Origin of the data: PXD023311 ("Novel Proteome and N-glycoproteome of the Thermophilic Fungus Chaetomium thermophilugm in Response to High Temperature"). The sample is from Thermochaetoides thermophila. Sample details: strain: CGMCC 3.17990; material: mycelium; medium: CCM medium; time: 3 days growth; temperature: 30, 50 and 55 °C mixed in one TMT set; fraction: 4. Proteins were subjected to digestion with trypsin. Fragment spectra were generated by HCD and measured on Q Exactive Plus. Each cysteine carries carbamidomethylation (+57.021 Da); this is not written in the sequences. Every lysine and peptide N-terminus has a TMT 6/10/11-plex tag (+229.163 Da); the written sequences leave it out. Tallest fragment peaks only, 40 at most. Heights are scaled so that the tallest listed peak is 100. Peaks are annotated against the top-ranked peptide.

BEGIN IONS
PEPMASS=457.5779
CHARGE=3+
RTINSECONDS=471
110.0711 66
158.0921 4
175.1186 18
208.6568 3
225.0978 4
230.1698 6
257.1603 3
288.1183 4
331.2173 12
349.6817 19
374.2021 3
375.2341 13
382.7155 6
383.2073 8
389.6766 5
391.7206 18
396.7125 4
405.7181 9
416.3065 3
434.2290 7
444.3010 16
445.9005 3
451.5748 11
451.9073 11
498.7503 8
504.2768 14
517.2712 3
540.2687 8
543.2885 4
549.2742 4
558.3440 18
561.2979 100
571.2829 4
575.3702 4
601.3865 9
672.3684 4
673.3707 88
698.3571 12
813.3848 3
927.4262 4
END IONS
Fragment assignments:
110.0711 H immonium
158.0921 y1-NH3
175.1186 y1
230.1698 intact tag
257.1603 y2-NH3
288.1183 GET internal
331.2173 b1
349.6817 y6^2
375.2341 y3
396.7125 b5-H2O^2
405.7181 b5^2
416.3065 a2
434.2290 b6^2
444.3010 b2
451.5748 precursor-H2O^3
451.9073 precursor-NH3^3
498.7503 b7^2
504.2768 y4
540.2687 b8-H2O^2
543.2885 y5-H2O
549.2742 b8^2
558.3440 b3
561.2979 y5
673.3707 b4
698.3571 y6
813.3848 y7
927.4262 y8
Proposed peptides:
1) TINDHGETVR	99%
Bonds covered: 9 of 9
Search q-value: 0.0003
From protein: alpha-glucosidase (CTHT_0064960, G0SG42)
Residues: 86-95
Neutral mass: 1369.712 Da
Residues the ladder does not order: none